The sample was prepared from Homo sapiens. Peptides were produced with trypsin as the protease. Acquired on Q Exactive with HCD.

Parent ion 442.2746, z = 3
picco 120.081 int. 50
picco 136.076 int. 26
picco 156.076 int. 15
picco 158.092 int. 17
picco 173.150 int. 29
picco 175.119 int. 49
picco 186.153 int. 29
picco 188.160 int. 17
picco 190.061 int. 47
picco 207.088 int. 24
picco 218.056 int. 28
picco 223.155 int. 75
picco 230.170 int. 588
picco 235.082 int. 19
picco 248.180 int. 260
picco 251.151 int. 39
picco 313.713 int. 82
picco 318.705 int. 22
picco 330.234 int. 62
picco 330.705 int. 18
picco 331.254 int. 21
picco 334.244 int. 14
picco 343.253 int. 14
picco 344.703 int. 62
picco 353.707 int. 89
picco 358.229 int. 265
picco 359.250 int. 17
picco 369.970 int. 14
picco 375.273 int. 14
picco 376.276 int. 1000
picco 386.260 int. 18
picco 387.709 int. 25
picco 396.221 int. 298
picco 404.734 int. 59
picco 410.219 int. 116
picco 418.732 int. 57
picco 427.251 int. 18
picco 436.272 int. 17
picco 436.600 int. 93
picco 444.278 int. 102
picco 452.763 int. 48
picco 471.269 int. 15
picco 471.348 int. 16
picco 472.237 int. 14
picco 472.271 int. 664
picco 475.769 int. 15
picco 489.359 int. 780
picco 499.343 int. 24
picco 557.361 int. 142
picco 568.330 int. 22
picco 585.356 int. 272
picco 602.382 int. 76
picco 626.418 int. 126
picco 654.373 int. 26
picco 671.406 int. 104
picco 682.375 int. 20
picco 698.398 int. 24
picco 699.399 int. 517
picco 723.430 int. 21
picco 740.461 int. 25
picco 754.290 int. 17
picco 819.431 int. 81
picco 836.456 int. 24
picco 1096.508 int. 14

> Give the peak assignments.
223.155 int(HL-CO)
230.170 cleaved tag
251.151 int(HL)
313.713 y3 2+
330.234 a1
358.229 b1
359.250 y1-NH3
376.276 y1
410.219 b5-NH3 2+
418.732 b5 2+
436.272 prec-H2O 3+
436.600 prec-NH3 3+
444.278 a2
471.348 y2-H2O
472.271 b2
489.359 y2
557.361 a3
568.330 b3-NH3
585.356 b3
626.418 y3
671.406 a4
682.375 b4-NH3
699.399 b4
723.430 y4-NH3
740.461 y4
819.431 b5-NH3
836.456 b5

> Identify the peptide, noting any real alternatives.
[+229.1629]-QNLNHLK[+229.1629]
Certainty: high

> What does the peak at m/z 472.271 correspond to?
m/z 472.271 represents b2, namely the first 2 residues (QN), charge 1+.

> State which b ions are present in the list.
b1, b2, b3, b4 and b5.